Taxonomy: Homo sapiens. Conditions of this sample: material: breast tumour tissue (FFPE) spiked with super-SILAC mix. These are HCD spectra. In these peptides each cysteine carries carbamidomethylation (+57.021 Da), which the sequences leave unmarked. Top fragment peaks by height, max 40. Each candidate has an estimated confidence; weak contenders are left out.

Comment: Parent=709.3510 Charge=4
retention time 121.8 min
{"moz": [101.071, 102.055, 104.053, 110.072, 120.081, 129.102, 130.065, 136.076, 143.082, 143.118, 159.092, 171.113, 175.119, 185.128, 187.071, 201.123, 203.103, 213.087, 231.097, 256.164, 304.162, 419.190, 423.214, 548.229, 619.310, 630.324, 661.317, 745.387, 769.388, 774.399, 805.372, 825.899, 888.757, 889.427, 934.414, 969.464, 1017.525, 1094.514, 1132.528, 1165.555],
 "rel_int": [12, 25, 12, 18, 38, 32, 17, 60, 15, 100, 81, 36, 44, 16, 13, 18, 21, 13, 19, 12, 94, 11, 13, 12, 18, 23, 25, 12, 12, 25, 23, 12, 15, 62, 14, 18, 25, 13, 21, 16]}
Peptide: AVTELGRPDAEYWNSQKDILEDER
Match confidence: 90%
Modified residues: none; Formula: C122H188N34O44; Mass error: +8.1 ppm; Intensity explained: 69%
Fragment assignments: 175.12 [y1 +R] | 304.16 [y2 +E] | 419.19 [y3 +D] | 548.23 [y4 +E] | 661.32 [y5 +L] | 774.40 [y6 +I] | 889.43 [y7 +D] | 1017.53 [y8 +K] | 1132.53 [y18^2+] | 888.76 [y22^3+] | 171.11 [b2 +AV] | 143.12 [a2] | 187.07 [internal DA] | 201.12 [internal VT] | 203.10 [internal TE-28] | 213.09 [internal PD] | 231.10 [internal TE] | 101.07 [immonium Q] | 102.06 [immonium E] | 136.08 [immonium Y] | 159.09 [immonium W]